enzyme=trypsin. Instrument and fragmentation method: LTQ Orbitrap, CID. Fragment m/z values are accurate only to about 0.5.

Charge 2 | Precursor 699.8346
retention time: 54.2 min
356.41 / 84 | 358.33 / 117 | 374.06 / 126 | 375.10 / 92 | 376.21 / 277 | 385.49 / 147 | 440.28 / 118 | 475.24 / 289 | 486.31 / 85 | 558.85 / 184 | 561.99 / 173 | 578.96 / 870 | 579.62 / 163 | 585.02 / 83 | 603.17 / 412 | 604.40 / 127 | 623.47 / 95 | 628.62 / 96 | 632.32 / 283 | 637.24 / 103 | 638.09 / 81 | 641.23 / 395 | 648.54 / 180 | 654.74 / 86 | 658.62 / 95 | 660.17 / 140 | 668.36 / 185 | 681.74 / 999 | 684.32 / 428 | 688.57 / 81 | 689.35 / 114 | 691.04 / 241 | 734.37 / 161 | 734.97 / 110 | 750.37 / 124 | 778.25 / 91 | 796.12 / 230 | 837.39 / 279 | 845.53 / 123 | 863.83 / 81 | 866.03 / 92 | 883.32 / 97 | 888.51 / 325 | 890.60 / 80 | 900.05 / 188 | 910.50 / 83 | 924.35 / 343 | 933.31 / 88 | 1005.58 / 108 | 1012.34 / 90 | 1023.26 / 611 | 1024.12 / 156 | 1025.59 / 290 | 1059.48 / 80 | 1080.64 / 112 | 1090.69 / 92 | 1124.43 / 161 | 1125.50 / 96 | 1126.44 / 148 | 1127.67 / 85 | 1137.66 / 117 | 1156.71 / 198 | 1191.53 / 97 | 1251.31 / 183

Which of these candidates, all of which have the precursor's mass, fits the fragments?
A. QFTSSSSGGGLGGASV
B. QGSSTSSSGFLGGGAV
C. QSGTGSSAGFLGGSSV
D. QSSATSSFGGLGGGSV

Answer: D
Matches (b and y ions) = 1 for A, 1 for B, 3 for C and 14 for D.

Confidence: confident, 99%
Marked peaks: 376.21 (y5) | 603.17 (y8) | 750.37 (y9) | 837.39 (y10) | 924.35 (y11) | 1025.59 (y12) | 374.06 (b4) | 475.24 (b5) | 561.99 (b6) | 796.12 (b8) | 910.50 (b10) | 1023.26 (b11) | 778.25 (b8-H2O) | 691.04 (precursor-H2O++) | 1024.12 (b11 isotope)